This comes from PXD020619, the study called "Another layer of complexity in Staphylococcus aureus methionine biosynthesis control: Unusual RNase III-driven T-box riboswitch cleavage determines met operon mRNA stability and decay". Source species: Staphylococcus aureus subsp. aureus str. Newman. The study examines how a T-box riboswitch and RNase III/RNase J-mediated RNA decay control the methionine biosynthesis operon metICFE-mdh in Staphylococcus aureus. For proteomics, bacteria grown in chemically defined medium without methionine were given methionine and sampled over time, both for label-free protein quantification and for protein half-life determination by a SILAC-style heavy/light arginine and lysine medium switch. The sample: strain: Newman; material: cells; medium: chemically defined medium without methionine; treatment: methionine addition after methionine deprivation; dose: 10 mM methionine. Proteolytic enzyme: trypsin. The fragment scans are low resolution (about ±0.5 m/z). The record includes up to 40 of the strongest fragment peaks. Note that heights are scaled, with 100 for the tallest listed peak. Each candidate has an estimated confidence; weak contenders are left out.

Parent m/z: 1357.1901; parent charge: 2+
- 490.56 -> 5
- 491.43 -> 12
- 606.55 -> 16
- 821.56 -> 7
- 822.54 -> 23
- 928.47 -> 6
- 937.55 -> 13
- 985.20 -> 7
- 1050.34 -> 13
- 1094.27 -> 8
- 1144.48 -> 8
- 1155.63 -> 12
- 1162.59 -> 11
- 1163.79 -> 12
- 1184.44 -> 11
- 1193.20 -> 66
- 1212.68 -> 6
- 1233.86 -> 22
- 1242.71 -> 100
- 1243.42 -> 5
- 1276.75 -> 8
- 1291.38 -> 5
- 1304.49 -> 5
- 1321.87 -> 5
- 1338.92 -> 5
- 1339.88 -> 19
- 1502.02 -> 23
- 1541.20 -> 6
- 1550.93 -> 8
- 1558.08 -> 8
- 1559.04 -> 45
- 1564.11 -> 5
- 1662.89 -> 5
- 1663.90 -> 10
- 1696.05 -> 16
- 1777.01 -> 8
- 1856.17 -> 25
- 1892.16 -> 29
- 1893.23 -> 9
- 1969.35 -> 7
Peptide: NDVPTFAIC[Carbamidomethyl]HGPQILIDTDDLK[Label:13C(6)15N(2)]GR[Label:13C(6)15N(4)]
Certainty: 0.99
PTMs: carbamidomethylation on C9, a heavy SILAC label on K22 and a heavy SILAC label on R24
Molecular formula: C105[13C]12H187N27[15N]6O38S
Monoisotopic mass: 2712.3660 Da
Mass error: -0.1 ppm
Cleavages seen: 15 of 23
Precursor neutral mass: 2712.366 Da
Residues whose order the peaks leave open: N1-D2, P4-T5, F6-A7, P12-Q13, T18-D19, L21-R24
Interpreted peaks:
491.43 → y4
606.55 → y5
822.54 → y7
928.47 → y16²⁺
937.55 → y8
985.20 → y17²⁺
1094.27 → y19²⁺
1155.63 → b10
1163.79 → y10
1184.44 → y21-H2O²⁺ or a11
1193.20 → y21²⁺
1212.68 → b11
1233.86 → y22-H2O²⁺
1242.71 → y22²⁺
1276.75 → y11
1502.02 → y13
1550.93 → b14
1559.04 → y14
1663.90 → b15
1696.05 → y15
1777.01 → b16
1856.17 → y16
1892.16 → b17
1893.23 → b17 isotope
1969.35 → y17